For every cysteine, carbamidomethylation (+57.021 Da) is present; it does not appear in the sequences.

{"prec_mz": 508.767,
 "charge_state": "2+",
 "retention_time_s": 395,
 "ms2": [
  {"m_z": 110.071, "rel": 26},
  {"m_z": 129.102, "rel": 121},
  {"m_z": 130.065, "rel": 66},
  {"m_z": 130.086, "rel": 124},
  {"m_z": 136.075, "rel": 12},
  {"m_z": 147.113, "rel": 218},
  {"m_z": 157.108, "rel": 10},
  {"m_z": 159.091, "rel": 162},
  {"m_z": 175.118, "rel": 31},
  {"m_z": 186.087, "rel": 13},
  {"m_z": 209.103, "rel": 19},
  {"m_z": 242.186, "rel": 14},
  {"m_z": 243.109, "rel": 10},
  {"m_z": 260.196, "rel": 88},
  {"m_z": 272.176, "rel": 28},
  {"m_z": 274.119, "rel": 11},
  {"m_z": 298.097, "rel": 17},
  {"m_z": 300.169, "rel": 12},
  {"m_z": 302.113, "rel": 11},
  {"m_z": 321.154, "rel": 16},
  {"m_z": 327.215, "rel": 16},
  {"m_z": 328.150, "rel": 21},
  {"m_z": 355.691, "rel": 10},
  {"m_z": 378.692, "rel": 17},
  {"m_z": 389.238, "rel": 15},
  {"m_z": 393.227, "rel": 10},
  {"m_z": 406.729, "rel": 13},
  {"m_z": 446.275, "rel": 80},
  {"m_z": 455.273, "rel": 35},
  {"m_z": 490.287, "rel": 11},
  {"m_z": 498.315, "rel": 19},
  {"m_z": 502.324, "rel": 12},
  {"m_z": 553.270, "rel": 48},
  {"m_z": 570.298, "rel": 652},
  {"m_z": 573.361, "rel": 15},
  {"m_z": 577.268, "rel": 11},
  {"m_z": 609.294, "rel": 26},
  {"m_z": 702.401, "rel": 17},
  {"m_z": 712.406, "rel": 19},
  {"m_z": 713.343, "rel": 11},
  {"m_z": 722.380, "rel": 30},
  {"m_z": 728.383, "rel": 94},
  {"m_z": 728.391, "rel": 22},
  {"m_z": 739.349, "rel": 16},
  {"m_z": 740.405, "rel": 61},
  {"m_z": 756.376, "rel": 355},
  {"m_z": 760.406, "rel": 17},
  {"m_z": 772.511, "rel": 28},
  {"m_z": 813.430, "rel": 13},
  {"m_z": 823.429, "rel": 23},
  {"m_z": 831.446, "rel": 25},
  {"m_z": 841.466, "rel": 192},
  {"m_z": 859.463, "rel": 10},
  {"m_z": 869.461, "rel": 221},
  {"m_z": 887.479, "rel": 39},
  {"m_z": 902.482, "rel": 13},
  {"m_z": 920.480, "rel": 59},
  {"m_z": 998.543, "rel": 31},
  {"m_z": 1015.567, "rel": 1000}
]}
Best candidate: ADQEALLEK
Chance of being right: 75%
Other contenders: ADQEALELK (prob. 15%)
Two adjacent residues could be the other way round.
Observed mass: 1015.519 Da
Peak assignments (best match): 147.11 [y1]; 389.24 [y3]; 502.32 [y4]; 573.36 [y5]; 702.40 [y6]; 129.10 [y1-H2O]; 130.09 [y1-NH3]; 813.43 [y7-NH3]; 406.73 [y7-H2O^2+]

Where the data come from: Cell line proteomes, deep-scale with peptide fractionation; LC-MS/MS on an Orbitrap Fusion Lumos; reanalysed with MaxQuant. The protease here was trypsin. These spectra were measured on Orbitrap Fusion Lumos.